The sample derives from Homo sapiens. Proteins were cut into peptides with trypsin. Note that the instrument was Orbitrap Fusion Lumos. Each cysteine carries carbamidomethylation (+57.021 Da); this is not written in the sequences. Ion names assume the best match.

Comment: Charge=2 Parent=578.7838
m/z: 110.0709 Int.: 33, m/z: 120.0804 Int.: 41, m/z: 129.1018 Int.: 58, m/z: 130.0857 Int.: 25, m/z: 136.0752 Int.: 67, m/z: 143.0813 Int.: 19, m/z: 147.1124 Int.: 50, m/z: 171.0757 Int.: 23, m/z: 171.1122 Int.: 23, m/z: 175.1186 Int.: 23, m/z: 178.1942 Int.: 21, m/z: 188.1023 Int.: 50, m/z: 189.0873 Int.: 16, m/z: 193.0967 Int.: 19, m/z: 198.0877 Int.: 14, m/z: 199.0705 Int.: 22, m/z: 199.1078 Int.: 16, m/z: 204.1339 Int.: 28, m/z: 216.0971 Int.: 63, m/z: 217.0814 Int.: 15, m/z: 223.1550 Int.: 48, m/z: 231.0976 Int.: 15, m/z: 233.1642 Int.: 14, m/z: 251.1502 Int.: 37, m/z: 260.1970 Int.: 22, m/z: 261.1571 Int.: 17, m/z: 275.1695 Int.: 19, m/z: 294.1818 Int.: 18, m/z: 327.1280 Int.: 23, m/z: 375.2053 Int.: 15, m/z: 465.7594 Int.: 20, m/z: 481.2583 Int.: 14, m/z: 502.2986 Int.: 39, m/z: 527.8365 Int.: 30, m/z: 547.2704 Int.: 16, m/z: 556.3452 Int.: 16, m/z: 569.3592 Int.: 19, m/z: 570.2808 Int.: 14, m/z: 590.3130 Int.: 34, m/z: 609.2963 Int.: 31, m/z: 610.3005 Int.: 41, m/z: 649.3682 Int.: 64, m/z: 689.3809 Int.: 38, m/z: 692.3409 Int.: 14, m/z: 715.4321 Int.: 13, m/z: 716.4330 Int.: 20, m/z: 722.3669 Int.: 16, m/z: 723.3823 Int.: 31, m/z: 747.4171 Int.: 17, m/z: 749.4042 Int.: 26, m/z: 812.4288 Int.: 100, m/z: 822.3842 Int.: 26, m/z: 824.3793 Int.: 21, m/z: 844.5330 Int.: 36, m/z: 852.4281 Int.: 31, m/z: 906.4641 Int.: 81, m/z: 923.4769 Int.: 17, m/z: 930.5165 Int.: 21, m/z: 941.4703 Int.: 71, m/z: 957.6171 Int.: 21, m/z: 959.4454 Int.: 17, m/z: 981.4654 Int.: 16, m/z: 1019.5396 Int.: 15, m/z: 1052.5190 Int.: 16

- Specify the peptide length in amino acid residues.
  9 residues.

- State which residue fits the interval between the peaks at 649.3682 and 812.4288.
  The peaks are 163.0606 apart, matching tyrosine (Y) with residue mass 163.0633.

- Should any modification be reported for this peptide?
  No, none.

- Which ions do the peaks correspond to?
  y1 147.1124
y2 260.1970
y4 502.2986
y5 649.3682
y6 812.4288
y7 941.4703
b2 216.0971
y1-H2O 129.1018
y1-NH3 130.0857
b2-H2O 198.0877
b2-NH3 199.0705
b3-H2O 327.1280
a2 188.1023
imm F 120.0804
imm Y 136.0752

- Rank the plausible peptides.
  #1 NTEYFNQLK, 99%

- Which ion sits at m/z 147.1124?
  You are looking at y1 at m/z 147.1124, which corresponds to the last residue (K), charge 1+.

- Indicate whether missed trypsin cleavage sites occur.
  Missed sites: 0.

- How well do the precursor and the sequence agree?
  Error -2.6 ppm vs. calculated m/z 578.7853.

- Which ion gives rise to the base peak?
  The ion y6 gives the peak at m/z 812.4288; it corresponds to the last 6 residues (YFNQLK), charge 1+.